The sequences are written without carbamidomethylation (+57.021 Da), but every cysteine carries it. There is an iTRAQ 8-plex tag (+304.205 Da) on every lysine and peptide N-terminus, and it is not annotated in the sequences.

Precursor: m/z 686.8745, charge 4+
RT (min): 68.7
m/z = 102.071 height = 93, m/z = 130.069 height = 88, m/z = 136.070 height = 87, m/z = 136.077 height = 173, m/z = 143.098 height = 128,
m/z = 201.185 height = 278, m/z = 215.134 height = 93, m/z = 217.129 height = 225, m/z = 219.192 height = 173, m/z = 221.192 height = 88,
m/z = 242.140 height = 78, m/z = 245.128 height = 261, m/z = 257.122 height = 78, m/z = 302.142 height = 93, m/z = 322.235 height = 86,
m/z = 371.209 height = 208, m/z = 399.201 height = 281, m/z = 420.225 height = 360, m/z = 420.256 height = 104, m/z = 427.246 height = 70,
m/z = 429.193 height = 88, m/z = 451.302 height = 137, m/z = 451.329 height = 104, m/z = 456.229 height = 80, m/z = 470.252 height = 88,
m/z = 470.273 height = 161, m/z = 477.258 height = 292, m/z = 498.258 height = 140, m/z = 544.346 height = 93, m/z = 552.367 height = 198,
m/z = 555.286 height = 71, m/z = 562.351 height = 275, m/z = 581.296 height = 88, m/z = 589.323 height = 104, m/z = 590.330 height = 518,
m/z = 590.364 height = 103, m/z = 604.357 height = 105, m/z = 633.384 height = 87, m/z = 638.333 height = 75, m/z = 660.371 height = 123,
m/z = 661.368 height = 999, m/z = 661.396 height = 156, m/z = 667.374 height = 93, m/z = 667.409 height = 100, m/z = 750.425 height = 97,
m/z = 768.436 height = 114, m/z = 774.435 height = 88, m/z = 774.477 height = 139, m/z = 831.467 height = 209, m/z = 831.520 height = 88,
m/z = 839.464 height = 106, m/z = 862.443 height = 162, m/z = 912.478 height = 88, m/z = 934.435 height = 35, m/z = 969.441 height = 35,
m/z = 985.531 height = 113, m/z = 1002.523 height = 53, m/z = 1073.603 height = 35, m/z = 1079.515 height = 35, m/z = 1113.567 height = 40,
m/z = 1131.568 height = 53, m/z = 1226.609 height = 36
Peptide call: DGLALGPGPFVTALEYATDTK
Posterior probability: 0.90
Runners-up: n/a
Calculated mass: 2743.4894 Da | Precursor mass error: -7.5 ppm | Intensity explained: 39% | Bond coverage: 10 of 20 | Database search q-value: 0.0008 | Protein match: Haloacid dehalogenase-like hydrolase domain-containing protein 2 (Hdhd2, Q6AYR6) | Location: 153-173 | Organism: Rattus norvegicus | Observed mass: 2743.469 Da
Fragment ions: 661.368 (b4) | 590.330 (b3) | 477.258 (b2) | 562.351 (a3) | 831.467 (b6) | 552.367 (y2) | 136.077 (imm Y) | 774.477 (b5) | 768.436 (y4) | 985.531 (y6-NH3) | 839.464 (y5) | 750.425 (y4-H2O) | 633.384 (a4) | 1002.523 (y6) | 1131.568 (y7) | 1113.567 (y7-H2O)

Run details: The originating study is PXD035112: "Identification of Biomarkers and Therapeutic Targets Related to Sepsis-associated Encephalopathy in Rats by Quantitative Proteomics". The sample was obtained from Rattus norvegicus. Sample conditions: strain: Sprague-Dawley; material: whole brain tissue; time: 24 h after surgery; mixed groups: cecal ligation and puncture sepsis and sham surgery. The proteins underwent trypsin digestion. The spectra were recorded on TripleTOF 5600.